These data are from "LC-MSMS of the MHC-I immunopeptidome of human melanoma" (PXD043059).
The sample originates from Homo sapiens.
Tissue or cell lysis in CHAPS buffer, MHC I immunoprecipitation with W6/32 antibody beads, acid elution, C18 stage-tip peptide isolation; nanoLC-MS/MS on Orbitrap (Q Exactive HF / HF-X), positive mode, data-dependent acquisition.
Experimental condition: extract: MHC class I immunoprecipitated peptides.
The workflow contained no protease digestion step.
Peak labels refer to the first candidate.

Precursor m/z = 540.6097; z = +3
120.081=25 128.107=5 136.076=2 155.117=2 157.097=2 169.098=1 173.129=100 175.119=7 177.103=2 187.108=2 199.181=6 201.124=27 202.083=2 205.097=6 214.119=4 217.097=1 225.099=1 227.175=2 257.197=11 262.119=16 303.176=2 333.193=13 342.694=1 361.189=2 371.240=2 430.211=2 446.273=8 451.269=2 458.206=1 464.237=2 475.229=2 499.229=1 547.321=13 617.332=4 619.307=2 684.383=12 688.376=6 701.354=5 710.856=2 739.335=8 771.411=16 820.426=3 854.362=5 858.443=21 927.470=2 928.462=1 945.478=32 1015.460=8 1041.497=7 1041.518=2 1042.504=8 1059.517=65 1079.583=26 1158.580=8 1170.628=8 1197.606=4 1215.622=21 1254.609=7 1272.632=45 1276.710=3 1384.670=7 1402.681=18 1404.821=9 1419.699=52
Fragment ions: y1 +R (175.119), y4 +GTL (446.273), y5 +T (547.321), y6 +H (684.383), y6^2 (342.694), y7 +S (771.411), y8 +S (858.443), y9 +S (945.478), y10 +N (1059.517), y11 +V (1158.580), y13 +GG (1272.632), y14 +F (1419.699), b2 +TV (201.124), y3-H2O (371.240), y9-H2O (927.470), y9-H2O^2 (464.237), y12-H2O (1197.606), y14-NH3 (1402.681), y14-H2O^2 (701.354), a2 (173.129), int(GV) (157.097), int(FG-CO) (177.103), int(NS) (202.083), int(FG) (205.097), int(VN) (214.119), int(SH) (225.099), int(FGG) (262.119), int(VFGG) (361.189), F immonium (120.081)
Ranked matches: {"TVFGGVNSSSHTGTLR": "secure"}
Mods: none | Formula: C68H110N22O24 | Calculated mass: 1618.8063 Da | Mass error: +0.6 ppm | Explained intensity: 72% | Bonds covered: 11 of 15 | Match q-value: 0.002 | From protein: Tyrosine-protein kinase Fyn (FYN, P06241) | Protein's organism: Homo sapiens | Precursor neutral mass: 1618.807 Da | Stretches of unproven order: T1-V2, G13-L15